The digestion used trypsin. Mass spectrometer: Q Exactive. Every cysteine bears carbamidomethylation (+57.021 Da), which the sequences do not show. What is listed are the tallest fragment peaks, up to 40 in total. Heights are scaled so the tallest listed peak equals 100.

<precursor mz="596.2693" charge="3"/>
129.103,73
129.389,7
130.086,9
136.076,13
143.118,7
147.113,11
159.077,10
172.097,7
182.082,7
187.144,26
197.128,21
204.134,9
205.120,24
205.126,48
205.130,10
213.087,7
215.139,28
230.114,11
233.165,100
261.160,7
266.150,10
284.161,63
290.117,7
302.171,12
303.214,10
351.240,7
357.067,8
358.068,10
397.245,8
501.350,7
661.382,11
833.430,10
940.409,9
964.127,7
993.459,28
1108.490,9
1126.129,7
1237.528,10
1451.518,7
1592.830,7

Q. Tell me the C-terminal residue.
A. The residue is lysine (K).

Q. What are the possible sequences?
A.
1) FITGMEDCGDCVVRK - very strong

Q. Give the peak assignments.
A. y1 = 147.113; y2 = 303.214; y4 = 501.350; y5 = 661.382; y7 = 833.430; y8 = 993.459; y9 = 1108.490; y10 = 1237.528; b2 = 261.160; y1-H2O = 129.103; y1-NH3 = 130.086; a2 = 233.165; int(TGM) = 290.117

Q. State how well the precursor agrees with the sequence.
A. Referenced to the computed m/z of 596.2689, the error is +0.7 ppm.